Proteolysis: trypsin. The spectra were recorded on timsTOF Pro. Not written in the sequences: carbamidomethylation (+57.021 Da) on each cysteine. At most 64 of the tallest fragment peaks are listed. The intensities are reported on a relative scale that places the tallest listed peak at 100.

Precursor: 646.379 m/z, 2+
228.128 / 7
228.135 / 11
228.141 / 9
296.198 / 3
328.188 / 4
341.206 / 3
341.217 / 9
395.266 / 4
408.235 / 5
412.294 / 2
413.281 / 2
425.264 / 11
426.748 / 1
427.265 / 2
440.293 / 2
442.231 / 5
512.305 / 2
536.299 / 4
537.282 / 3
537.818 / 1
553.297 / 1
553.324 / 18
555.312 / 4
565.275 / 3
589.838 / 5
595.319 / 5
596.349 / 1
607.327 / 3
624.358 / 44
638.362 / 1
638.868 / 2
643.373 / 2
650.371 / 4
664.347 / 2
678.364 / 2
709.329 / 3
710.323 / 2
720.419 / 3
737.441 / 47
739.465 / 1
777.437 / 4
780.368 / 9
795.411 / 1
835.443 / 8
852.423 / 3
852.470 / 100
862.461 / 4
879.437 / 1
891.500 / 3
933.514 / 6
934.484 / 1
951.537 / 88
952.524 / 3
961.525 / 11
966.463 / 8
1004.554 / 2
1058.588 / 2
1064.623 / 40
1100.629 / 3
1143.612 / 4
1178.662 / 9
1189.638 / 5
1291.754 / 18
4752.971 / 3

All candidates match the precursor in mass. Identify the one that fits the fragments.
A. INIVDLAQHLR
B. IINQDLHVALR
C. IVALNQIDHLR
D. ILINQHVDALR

Answer: A

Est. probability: 99%
Labelled peaks: b2 (228.135) | internal IVD (328.188) | b3 (341.217) | y3-NH3 (408.235) | a4 (412.294) | y3 (425.264) | b4 (440.293) | internal NIVD (442.231) | y4-NH3 (536.299) | y4 (553.324) | b5 (555.312) | y10²⁺ (589.838) | y5-NH3 (607.327) | y5 (624.358) | y6-NH3 (720.419) | y6 (737.441) | y7-NH3 (835.443) | y7 (852.470) | y8-H2O (933.514) | y8 (951.537) | b9 (1004.554) | y9 (1064.623) | b10-NH3 (1100.629) | y10 (1178.662) | precursor (1291.754)